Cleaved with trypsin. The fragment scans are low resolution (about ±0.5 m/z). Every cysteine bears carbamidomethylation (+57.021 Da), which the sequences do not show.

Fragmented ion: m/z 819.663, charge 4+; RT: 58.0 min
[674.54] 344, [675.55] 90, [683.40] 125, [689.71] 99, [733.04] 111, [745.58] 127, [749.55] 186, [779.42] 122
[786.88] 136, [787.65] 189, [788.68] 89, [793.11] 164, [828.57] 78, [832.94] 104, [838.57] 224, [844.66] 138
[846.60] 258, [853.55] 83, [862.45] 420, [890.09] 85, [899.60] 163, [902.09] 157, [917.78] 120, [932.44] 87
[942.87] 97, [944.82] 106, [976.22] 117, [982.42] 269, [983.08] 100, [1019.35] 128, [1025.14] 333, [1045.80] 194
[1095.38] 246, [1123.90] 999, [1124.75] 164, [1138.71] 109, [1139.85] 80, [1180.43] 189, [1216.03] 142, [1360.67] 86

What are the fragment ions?
m/z 674.54: y6
m/z 675.55: y6 isotope
m/z 683.40: b12(2+)
m/z 733.04: b13(2+)
m/z 745.58: y7
m/z 828.57: y8-H2O
m/z 832.94: b15(2+)
m/z 846.60: y8
m/z 899.60: y9-H2O
m/z 902.09: b26(3+)
m/z 917.78: y9
m/z 1025.14: b29(3+)
m/z 1045.80: b19(2+)
m/z 1095.38: b20(2+)
m/z 1123.90: b21(2+)
m/z 1180.43: b22(2+)
m/z 1216.03: b23(2+)

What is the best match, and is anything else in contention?
YGENPHQSAAFYVEAKPAEVGIATATQLQGK - 0.99

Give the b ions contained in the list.
b12, b13, b15, b19, b20, b21, b22, b23, b26 and b29.

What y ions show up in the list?
y6, y7, y8 and y9.

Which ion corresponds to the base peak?
m/z 1123.90 is assigned as b21(2+), that is, the first 21 residues (YGENPHQSAAFYVEAKPAEVG), charge 2+.